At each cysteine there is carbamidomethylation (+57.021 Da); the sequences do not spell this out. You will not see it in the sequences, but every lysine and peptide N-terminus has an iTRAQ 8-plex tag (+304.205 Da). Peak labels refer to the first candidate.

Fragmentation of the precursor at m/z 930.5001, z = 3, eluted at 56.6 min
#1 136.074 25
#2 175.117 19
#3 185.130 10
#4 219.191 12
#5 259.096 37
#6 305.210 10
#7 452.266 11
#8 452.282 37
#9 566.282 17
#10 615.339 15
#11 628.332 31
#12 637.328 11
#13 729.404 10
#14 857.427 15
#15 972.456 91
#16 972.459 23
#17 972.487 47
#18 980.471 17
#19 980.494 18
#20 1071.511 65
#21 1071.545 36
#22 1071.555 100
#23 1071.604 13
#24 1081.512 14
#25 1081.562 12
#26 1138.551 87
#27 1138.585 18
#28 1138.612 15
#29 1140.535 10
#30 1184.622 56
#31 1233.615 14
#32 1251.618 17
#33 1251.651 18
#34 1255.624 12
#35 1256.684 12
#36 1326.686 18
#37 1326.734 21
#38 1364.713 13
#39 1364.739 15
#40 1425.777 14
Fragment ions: 136.074 is immonium Y | 175.117 is y1 | 305.210 is intact tag | 452.282 is b1 | 566.282 is y4 | 615.339 is b2 | 637.328 is y5 | 857.427 is b4 | 972.459 is b5 | 980.471 is y9 | 1071.545 is b6 | 1081.512 is y10 | 1138.551 is y11 | 1184.622 is b7 | 1233.615 is y12-H2O | 1251.618 is y12 | 1326.686 is b9 | 1364.713 is y13 | 1425.777 is b10
Proposed sequence: FYNQDVIAAVILGTGTNAAYVER
Chance of being right: 99%
Calculated mass: 2788.4702 Da
Precursor error: +2.9 ppm
Intensity explained: 44%
Cleavages seen: 15 of 22
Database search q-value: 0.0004
Measured neutral mass: 2788.478 Da

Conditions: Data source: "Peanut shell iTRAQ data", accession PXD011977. The sample was taken from Arachis hypogaea. Recorded for this sample: run type: fraction series; material: shell; extract: high-pH reversed-phase peptide fraction; itraq channels: mixed treatment conditions. Protein cleavage by trypsin. The experiment used TripleTOF 5600 as its mass spectrometer.